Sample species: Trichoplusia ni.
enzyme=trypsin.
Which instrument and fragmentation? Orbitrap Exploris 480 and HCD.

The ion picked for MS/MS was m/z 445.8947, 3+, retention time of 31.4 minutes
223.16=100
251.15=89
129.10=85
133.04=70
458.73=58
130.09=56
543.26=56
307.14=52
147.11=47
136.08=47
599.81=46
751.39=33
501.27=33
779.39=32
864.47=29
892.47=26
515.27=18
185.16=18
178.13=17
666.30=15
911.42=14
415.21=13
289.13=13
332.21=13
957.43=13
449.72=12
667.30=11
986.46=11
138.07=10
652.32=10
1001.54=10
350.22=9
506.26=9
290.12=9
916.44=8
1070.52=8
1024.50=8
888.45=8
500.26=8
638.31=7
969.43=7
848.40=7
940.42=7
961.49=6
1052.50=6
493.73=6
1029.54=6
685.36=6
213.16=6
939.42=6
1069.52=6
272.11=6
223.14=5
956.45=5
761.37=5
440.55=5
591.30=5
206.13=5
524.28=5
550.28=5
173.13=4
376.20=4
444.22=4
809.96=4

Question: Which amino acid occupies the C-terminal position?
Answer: That is lysine (K).

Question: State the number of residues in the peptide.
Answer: It has 10 residues.

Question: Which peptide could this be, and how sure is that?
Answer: HLVYRC(cam)SIC(cam)K, 99%

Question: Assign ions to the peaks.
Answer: 129.10 y1-H2O | 130.09 y1-NH3 | 133.04 Imm-C(cam) | 136.08 Imm-Y | 147.11 y1 | 185.16 internal LV-CO | 213.16 internal LV | 223.16 a2 | 251.15 b2 | 289.13 y2-H2O | 290.12 y2-NH3 | 307.14 y2 | 332.21 b3-H2O | 350.22 b3 | 415.21 b6^2+ | 449.72 b7-H2O^2+ | 458.73 b7^2+ | 493.73 y7^2+ | 506.26 b8-H2O^2+ | 515.27 b8^2+ | 543.26 y8^2+ | 591.30 y9-NH3^2+ | 599.81 y9^2+ | 888.45 a7 | 916.44 b7 | 969.43 y7-NH3 | 986.46 y7 | 1001.54 a8 | 1029.54 b8

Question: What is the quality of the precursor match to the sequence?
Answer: From the calculated m/z, 445.8935, an error of +2.6 ppm follows.

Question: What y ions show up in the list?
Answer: y1, y2, y7, y8 and y9.

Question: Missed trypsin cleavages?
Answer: Yes, 1: after R5.